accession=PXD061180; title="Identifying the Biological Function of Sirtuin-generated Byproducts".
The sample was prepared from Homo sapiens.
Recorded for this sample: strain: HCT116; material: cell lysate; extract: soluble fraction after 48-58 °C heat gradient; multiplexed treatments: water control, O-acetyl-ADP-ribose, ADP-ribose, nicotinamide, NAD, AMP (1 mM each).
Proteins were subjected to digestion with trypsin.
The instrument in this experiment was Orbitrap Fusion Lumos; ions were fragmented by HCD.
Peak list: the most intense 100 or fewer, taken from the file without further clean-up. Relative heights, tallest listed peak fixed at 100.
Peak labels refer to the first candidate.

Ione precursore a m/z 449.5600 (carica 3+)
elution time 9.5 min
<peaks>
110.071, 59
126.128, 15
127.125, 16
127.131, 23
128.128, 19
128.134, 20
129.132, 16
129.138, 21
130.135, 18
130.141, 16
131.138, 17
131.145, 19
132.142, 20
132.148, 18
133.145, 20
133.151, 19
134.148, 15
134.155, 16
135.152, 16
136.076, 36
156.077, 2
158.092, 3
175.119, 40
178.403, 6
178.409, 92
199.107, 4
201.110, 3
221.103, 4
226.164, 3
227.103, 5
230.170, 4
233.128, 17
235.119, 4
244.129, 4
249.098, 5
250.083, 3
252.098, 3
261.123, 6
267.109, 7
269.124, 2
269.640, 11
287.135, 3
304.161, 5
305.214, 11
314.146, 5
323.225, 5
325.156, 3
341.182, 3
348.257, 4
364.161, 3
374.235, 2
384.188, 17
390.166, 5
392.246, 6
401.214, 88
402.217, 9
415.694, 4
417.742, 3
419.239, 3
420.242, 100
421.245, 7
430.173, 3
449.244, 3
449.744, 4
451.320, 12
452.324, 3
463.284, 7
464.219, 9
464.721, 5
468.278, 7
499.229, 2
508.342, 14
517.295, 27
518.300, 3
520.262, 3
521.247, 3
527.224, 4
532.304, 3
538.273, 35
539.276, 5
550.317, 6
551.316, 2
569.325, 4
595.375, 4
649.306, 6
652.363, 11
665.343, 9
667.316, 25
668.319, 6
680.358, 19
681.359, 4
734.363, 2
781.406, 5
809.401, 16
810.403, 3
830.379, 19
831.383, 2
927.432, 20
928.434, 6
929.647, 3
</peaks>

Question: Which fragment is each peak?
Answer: 110.071 = H immonium; 126.128 = reporter ion; 127.125 = reporter ion; 127.131 = reporter ion; 128.128 = reporter ion; 128.134 = reporter ion; 129.132 = reporter ion; 129.138 = reporter ion; 130.135 = reporter ion; 130.141 = reporter ion; 131.138 = reporter ion; 131.145 = reporter ion; 132.142 = reporter ion; 132.148 = reporter ion; 133.145 = reporter ion; 133.151 = reporter ion; 134.148 = reporter ion; 134.155 = reporter ion; 135.152 = reporter ion; 136.076 = Y immonium; 158.092 = y1-NH3; 175.119 = y1; 199.107 = internal-PE-CO; 201.110 = y3^2; 227.103 = internal-PE; 235.119 = internal-HP; 249.098 = internal-EH-H2O; 261.123 = y4-NH3^2; 267.109 = internal-EH; 269.640 = y4^2; 287.135 = y2-NH3; 304.161 = y2; 305.214 = tag ion; 325.156 = y5-H2O^2; 364.161 = internal-EHP; 384.188 = y3-NH3; 390.166 = internal-PYE; 392.246 = a1; 401.214 = y3; 402.217 = y3 isotope; 415.694 = y6^2; 420.242 = b1; 421.245 = b1 isotope; 430.173 = internal-YEH; 464.219 = y7^2; 464.721 = y7^2 isotope; 517.295 = b2; 518.300 = b2 isotope; 520.262 = y4-H2O; 521.247 = y4-NH3; 527.224 = internal-PYEH; 538.273 = y4; 539.276 = y4 isotope; 649.306 = y5-H2O; 652.363 = a3; 667.316 = y5; 668.319 = y5 isotope; 680.358 = b3; 681.359 = b3 isotope; 781.406 = a4; 809.401 = b4; 810.403 = b4 isotope; 830.379 = y6; 831.383 = y6 isotope; 927.432 = y7; 928.434 = y7 isotope

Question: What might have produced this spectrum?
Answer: {"[TMTpro]-DPYEHPER": 0.99}

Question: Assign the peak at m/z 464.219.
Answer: The ion at m/z 464.219 is y7^2, corresponding to the last 7 residues (PYEHPER), charge 2+.

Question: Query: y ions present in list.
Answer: y1, y2, y3, y4, y5, y6 and y7.